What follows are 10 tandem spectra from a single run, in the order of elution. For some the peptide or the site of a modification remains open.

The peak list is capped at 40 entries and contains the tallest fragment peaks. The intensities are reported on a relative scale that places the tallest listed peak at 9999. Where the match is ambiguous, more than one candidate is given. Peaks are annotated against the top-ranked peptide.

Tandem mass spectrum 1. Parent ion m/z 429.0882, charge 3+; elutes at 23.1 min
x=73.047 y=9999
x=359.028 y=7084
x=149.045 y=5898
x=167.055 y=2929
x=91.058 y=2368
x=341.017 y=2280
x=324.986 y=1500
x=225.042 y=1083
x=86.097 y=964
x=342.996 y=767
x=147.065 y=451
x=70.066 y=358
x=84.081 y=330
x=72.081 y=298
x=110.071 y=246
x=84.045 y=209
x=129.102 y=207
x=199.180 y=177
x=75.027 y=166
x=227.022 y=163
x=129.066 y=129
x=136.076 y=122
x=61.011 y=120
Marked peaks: -
Top hit: no reliable match

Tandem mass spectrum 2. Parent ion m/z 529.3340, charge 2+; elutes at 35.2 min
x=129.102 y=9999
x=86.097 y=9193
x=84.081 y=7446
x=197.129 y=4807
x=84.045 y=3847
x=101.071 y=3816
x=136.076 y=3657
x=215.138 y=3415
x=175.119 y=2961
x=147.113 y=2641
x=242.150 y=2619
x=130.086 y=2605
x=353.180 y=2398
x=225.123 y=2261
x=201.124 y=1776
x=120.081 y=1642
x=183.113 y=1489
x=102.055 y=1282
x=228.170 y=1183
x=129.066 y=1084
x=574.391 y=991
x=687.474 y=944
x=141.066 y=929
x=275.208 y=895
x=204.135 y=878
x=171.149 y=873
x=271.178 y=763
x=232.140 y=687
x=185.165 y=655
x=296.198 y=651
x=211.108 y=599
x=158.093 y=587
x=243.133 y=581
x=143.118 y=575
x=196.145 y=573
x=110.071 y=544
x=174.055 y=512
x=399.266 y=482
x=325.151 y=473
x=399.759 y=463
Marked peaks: 147.113 [y1], 275.208 [y2], 574.391 [y5], 687.474 [y6], 243.133 [b2], 129.102 [y1-H2O], 130.086 [y1-NH3], 399.266 [y7-H2O++], 399.759 [y7-NH3++], 225.123 [b2-H2O], 353.180 [b3-H2O], 102.055 [a1], 215.138 [a2], 84.045 [immonium E-H2O], 84.081 [immonium K-NH3], 86.097 [immonium L/I], 101.071 [immonium Q]
Top hit: ELQLSLVKK
Probability: 0.85
Molecular formula: C48H88N12O14
Theoretical neutral mass: 1056.6543 Da
Precursor error: -0.8 ppm
Source protein: DEAD/DEAH box helicase family protein (BG04_2634, A0A0B6AKU8)
Stretches of unproven order: E1-L2, S5-V7

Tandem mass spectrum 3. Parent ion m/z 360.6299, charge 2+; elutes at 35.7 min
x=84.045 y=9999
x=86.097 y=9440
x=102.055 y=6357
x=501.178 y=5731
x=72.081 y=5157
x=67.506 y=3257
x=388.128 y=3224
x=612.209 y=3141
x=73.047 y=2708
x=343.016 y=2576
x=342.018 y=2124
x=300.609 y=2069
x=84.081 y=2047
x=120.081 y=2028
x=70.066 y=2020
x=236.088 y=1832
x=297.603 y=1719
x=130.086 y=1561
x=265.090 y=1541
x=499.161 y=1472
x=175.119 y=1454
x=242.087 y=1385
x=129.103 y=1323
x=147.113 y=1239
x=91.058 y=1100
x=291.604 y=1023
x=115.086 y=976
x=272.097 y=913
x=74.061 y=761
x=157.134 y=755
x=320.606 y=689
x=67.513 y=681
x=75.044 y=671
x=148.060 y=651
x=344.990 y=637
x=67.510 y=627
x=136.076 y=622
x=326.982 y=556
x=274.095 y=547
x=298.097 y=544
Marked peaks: -
Top hit: unidentified

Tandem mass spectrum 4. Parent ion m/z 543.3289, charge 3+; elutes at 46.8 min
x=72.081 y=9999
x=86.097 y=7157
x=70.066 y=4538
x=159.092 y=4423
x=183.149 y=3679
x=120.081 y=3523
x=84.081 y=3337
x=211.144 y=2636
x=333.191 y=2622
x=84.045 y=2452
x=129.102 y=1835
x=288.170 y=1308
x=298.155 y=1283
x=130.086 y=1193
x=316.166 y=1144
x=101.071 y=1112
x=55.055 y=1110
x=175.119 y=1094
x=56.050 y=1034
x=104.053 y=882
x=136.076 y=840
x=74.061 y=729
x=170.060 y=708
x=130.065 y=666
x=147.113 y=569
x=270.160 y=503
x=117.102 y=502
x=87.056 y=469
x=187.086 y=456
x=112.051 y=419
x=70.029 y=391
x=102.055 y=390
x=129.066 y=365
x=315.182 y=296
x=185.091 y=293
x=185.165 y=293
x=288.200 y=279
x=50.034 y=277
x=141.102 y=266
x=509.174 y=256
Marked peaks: -
Top hit: unidentified

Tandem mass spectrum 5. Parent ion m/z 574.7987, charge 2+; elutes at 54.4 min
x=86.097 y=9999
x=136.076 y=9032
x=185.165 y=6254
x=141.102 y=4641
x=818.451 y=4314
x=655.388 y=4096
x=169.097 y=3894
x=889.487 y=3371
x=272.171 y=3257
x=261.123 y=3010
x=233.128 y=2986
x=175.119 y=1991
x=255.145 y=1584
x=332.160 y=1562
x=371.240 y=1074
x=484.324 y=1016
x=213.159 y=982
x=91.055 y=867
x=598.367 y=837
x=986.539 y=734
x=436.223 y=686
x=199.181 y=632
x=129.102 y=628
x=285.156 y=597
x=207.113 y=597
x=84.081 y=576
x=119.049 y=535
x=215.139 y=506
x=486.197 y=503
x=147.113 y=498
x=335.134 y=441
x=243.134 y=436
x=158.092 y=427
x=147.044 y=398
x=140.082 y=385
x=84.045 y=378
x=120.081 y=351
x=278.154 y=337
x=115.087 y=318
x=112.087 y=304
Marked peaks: 147.113 [y1], 278.154 [y2], 436.223 [y4], 213.159 [b2], 129.102 [y1-H2O], 261.123 [y2-NH3], 332.160 [y3-NH3], 185.165 [a2], 84.045 [immonium E-H2O], 84.081 [immonium K-NH3], 86.097 [immonium L/I]
Top hit: VIEEIESAMK
Probability: 0.25

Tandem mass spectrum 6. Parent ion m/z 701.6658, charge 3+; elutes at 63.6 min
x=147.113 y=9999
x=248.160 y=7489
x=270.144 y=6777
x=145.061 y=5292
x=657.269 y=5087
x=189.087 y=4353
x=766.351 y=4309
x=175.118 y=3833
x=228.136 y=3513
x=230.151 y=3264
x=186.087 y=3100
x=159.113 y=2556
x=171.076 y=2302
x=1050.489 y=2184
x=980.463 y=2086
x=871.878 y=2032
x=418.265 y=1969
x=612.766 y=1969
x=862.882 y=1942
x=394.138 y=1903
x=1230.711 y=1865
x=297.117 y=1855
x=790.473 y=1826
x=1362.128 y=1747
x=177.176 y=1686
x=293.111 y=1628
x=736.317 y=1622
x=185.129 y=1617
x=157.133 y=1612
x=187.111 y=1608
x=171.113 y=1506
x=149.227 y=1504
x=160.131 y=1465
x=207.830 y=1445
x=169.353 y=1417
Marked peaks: -
Top hit: unknown

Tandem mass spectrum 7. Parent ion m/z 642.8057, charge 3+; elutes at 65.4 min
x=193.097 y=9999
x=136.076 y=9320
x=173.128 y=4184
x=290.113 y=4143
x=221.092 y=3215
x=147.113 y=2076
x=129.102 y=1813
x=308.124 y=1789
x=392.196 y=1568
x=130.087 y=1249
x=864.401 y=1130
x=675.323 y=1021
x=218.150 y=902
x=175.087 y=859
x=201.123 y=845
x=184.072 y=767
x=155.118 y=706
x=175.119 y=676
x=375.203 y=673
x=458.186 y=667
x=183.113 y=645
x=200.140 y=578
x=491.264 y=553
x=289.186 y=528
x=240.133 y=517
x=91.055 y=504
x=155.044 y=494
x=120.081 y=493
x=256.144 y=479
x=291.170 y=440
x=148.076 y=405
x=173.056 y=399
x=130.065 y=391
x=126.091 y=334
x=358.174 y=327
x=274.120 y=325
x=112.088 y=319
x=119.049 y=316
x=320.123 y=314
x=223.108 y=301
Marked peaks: -
Top hit: unknown

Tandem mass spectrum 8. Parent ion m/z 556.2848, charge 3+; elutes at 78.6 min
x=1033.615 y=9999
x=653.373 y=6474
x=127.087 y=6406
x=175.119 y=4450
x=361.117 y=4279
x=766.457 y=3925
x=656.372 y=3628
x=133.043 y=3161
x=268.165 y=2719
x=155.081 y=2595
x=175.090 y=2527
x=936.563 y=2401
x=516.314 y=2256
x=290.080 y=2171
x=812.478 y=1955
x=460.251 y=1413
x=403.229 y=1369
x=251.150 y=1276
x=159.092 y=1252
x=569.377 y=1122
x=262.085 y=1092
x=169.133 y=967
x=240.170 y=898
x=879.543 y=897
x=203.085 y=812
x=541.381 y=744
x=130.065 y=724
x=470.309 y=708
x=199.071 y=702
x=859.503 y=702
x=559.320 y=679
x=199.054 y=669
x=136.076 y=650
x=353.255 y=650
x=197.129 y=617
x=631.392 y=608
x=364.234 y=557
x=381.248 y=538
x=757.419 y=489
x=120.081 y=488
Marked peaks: 175.119 [y1], 403.229 [y3], 516.314 [y4], 203.085 [b2], 175.090 [a2], 136.076 [immonium Y]
Top hit: MANVYLGRDMILDR
Probability: 0.65
Probable second peptide in the scan: RLSLVWGVTPVVGER (3+), giving 460.251 [y4], 470.309 [b4], 559.320 [y5], 569.377 [b5], 656.372 [y6], 757.419 [y7], 812.478 [b7]

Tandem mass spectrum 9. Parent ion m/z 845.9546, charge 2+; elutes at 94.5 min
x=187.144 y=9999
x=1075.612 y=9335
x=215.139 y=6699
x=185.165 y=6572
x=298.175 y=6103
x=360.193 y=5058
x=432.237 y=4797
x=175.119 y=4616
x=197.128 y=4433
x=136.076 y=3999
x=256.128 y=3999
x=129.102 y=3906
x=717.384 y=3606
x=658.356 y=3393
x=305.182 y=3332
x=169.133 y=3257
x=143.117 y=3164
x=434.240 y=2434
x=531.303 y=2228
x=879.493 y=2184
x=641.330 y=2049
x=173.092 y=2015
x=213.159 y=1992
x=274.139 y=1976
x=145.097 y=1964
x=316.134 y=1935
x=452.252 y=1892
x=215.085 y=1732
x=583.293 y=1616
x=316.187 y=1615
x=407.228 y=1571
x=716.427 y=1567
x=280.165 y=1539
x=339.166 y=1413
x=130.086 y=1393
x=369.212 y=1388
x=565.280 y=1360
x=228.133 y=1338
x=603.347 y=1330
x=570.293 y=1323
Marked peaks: 305.182 [y3], 603.347 [y6], 197.128 [b2], 658.356 [b12++], 129.102 [y1-H2O], 130.086 [y1-NH3], 169.133 [a2]
Top hit: VPAFDESTIKNIASAK
Probability: 0.65

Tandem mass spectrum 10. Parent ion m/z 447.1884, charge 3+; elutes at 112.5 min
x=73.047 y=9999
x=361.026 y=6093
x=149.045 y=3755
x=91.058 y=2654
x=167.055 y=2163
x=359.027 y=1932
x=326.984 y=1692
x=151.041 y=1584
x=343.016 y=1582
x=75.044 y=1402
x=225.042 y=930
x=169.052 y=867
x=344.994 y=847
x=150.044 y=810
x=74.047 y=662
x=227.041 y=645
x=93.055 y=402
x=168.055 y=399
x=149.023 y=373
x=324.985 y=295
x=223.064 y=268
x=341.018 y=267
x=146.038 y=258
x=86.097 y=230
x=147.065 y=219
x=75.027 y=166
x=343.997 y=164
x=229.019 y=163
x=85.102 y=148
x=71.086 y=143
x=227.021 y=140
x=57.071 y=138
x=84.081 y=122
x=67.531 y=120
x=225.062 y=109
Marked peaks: -
Top hit: unidentified

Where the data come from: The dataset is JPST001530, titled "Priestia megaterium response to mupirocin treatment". Species sampled: Priestia megaterium NBRC 15308 = ATCC 14581. Sample details: strain: NBRC 15308 (ATCC 14581). Proteolysis was carried out with trypsin. Spectrometer: Q Exactive.